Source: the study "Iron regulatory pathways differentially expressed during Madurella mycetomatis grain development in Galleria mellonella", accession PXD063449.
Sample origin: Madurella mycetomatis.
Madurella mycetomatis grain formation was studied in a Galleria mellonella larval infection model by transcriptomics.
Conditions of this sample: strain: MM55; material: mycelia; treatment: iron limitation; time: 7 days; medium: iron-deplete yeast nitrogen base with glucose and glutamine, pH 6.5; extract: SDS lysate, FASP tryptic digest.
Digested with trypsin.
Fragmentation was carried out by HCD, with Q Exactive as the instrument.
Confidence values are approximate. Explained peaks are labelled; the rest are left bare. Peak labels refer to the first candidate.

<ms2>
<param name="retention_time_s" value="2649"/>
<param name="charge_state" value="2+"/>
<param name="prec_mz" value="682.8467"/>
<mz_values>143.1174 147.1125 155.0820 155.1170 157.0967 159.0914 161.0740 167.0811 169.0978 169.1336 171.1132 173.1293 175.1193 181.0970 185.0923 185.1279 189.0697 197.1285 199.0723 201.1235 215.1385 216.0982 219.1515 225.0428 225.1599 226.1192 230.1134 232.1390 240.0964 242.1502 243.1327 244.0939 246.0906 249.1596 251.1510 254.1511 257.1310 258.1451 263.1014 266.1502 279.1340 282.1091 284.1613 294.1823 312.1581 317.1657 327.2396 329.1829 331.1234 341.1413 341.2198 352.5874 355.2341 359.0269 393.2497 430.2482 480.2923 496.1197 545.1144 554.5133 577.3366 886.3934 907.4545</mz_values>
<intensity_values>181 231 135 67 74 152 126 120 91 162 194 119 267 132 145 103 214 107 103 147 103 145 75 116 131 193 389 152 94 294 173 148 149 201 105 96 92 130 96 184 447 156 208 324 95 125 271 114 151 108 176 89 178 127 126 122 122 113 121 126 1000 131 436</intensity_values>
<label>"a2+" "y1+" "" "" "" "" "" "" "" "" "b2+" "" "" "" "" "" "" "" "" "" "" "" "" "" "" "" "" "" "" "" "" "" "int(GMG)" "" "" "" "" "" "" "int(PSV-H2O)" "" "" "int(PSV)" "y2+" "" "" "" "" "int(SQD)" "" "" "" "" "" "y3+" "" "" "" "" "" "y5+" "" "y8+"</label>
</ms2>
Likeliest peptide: IGMGVSQDPSVFK
P(correct): 0.99
Theoretical neutral mass: 1363.6806 Da
Precursor mass error: -1.3 ppm
Cleavages seen: 6 of 12
Source protein: Cell division control protein 3 (MMYC01_203682, A0A175W7B2)
Organism: Madurella mycetomatis
Neutral mass: 1363.679 Da
Specificity: one end was not made by the enzyme